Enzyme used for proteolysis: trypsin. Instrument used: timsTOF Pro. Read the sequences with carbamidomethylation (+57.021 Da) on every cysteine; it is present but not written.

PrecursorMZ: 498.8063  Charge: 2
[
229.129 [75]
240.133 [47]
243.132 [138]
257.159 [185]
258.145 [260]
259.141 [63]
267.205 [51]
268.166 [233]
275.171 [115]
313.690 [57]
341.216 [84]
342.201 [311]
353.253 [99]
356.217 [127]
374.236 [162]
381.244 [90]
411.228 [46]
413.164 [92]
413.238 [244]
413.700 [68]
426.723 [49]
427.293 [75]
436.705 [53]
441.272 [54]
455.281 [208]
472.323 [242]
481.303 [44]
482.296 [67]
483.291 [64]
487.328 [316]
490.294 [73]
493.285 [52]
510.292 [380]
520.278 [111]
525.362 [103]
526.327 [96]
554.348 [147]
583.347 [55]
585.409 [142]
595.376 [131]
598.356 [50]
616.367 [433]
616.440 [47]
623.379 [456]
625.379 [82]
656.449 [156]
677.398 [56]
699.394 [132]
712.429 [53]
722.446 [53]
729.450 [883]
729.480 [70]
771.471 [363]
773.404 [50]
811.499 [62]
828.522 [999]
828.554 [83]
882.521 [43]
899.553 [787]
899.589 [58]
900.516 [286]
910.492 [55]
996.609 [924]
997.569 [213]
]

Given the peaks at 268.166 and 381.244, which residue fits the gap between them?
Gap 113.078: leucine or isoleucine (L/I), residue mass 113.084.

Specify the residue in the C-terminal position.
K, lysine.

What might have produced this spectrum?
PAVLELVQK
P(correct): 99%

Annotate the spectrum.
243.132 -> int(LE), 257.159 -> y2-H2O, 258.145 -> y2-NH3, 268.166 -> b3, 275.171 -> y2, 341.216 -> int(LVQ), 342.201 -> int(VLE), 353.253 -> a4, 356.217 -> y6-H2O^2, 374.236 -> y3, 381.244 -> b4, 413.238 -> int(AVLE), 441.272 -> y8-H2O^2, 482.296 -> a5, 487.328 -> y4, 490.294 -> prec-NH3^2, 510.292 -> b5, 598.356 -> y5-H2O, 616.367 -> y5, 623.379 -> b6, 712.429 -> y6-NH3, 722.446 -> b7, 729.450 -> y6, 811.499 -> y7-NH3, 828.522 -> y7, 882.521 -> y8-NH3, 899.553 -> y8, 996.609 -> prec

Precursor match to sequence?
With a calculated m/z of 498.8080, the error comes to -3.5 ppm.

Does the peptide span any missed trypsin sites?
No.

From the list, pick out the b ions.
b3, b4, b5, b6 and b7.